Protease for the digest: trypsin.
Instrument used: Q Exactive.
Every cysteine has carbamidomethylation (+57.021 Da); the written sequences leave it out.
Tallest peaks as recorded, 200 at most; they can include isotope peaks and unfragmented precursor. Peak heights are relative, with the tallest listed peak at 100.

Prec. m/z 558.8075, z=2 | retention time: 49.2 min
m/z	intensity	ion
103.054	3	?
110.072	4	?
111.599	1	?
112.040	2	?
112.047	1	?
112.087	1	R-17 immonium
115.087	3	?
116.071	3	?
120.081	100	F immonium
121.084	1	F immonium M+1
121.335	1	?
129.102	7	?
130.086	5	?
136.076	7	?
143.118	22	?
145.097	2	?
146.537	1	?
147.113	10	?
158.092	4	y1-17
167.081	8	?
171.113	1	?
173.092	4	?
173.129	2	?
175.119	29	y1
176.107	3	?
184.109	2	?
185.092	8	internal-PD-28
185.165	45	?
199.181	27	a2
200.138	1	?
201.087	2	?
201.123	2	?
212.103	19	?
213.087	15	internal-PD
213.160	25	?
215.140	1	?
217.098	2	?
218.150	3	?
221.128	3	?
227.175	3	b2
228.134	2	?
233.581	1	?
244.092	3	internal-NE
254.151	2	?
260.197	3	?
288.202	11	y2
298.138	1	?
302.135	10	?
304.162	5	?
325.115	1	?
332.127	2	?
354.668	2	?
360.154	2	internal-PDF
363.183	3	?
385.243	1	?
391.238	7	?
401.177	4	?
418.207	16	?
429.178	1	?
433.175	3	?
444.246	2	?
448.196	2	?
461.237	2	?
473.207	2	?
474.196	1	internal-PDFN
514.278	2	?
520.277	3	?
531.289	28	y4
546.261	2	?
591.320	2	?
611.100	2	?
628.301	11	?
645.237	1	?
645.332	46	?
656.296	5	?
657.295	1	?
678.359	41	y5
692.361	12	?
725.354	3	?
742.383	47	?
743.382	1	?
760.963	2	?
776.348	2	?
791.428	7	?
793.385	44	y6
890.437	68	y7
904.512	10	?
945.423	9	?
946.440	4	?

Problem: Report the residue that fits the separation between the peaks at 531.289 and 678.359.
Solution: The gap equals 147.070 and corresponds to phenylalanine (F), which has a residue mass of 147.068.

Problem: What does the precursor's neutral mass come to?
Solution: Taking the proton mass 1.00728 off the m/z and then multiplying by 2 gives 1115.600 Da.

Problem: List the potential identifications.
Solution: IIPDFNELR, probability 0.99
Likely co-fragmented peptide: IVLVTAEMIK, charge 2, m/z 558.84; its peaks: 147.113 [y1]; 213.160 [b2]; 260.197 [y2]; 391.238 [y3]; 520.277 [y4]; 591.320 [y5]; 692.361 [y6]